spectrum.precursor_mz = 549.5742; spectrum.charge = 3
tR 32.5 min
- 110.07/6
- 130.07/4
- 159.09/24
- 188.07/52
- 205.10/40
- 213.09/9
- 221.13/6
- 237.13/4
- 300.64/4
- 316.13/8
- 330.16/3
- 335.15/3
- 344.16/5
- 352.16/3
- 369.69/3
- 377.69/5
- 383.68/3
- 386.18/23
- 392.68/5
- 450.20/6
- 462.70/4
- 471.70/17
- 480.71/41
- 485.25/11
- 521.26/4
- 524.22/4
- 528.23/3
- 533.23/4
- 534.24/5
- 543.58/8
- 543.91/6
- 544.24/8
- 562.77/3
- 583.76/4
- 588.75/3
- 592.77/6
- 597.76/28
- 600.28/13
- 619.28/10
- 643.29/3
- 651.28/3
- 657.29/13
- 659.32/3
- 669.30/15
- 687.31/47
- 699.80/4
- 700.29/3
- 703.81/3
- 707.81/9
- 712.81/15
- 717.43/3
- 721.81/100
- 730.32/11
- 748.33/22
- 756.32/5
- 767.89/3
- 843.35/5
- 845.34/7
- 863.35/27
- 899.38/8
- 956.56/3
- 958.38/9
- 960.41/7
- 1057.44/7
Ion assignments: y1 +W (205.10), y4 +REE (619.28), y5 +E (748.33), y6 +D (863.35), y7 +P (960.41), y7++ (480.71), y8++ +S (524.22), y11++ +HVD (699.80), b3 +TFH (386.18), b4 +V (485.25), b5 +D (600.28), b5++ (300.64), b6 +S (687.31), b6++ (344.16), b7++ +P (392.68), b8 +D (899.38), b8++ (450.20), b10++ +ER (592.77), b11++ +E (657.29), b12++ +E (721.81), y2-H2O (316.13), y5-H2O (730.32), y6-H2O (845.34), y7-H2O++ (471.70), b6-H2O (669.30), b6-H2O++ (335.15), b7-H2O++ (383.68), b10-H2O++ (583.76), b12-H2O++ (712.81), a2 (221.13), internal PD (213.09), internal HV (237.13), internal HVD (352.16), internal EREE (544.24), internal PDEREE (756.32), imm H (110.07), imm W (159.09)
Top candidate: TFHVDSPDEREEW
Posterior probability: 99%
Could also be: none found
Modifications: none
Formula: C72H99N19O26
Mass error: -0.1 ppm
Cleavages seen: 11 of 12
Observed mass: 1645.701 Da

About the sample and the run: Experimental condition: run type: standard. Fragmentation method: HCD. No biological sample was used; the peptides were synthesised.